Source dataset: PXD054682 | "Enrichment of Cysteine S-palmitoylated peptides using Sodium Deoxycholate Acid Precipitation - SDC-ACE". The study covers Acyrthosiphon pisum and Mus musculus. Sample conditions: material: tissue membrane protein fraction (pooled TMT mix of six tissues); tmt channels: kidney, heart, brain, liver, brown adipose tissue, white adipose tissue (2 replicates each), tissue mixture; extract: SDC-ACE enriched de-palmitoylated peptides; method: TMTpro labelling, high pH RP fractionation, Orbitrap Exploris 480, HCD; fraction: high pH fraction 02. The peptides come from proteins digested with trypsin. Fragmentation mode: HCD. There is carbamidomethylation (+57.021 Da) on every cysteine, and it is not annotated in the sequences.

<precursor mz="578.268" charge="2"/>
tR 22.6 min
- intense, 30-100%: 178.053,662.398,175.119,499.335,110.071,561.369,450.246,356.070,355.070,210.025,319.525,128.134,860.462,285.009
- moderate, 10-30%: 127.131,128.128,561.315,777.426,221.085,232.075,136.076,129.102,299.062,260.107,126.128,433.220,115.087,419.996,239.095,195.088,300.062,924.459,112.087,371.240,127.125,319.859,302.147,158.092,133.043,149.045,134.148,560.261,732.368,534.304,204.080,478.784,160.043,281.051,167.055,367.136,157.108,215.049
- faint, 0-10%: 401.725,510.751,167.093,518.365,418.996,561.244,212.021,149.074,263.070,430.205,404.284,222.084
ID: ACM(ox)DYPVRK, 90%
Modifications: oxidation on M3; Intensity explained: 20%; Backbone bonds with an ion: 4 of 8; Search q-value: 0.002; Species: Mus musculus; Neutral mass: 1154.521 Da; Residues the ladder does not order: A1-C2, P6-K9
Peak annotations: 499.335: y4, 662.398: y5 +Y, 777.426: y6 +D, 924.459: y7 +M(ox), 232.075: b2 +AC, 129.102: y1-H2O, 860.462: y7-CH4SO, 204.080: a2, 112.087: imm R-NH3, 133.043: imm C(cam), 136.076: imm Y